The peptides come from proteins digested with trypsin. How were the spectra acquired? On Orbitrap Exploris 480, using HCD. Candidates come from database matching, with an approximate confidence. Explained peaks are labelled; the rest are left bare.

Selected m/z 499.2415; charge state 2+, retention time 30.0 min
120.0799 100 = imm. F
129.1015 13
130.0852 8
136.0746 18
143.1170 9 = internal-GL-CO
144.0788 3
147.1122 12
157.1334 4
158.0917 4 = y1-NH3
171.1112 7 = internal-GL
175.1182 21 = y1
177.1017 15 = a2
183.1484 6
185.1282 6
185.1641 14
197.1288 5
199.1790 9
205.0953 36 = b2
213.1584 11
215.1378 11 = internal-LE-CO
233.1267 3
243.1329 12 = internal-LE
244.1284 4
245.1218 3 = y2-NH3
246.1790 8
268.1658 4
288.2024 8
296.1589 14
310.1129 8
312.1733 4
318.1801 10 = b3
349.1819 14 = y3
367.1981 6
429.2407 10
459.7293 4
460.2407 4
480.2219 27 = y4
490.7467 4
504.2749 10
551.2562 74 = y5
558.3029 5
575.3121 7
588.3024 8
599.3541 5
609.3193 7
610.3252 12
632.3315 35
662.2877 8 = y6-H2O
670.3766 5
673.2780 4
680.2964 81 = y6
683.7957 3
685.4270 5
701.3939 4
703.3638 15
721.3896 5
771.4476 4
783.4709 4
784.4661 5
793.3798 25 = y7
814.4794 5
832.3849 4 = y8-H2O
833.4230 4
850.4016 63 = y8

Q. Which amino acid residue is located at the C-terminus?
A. Arginine [R].

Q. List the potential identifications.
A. FGLEAMSSR 99%

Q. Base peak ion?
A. m/z 120.0799 corresponds to imm. F, i.e. the immonium ion of phenylalanine.

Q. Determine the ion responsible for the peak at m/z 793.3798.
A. mz=793.3798; ion=y7; description=the last 7 residues (LEAMSSR), charge 1+

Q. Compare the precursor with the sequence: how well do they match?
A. The expected m/z is 499.2422, making the error -1.4 ppm.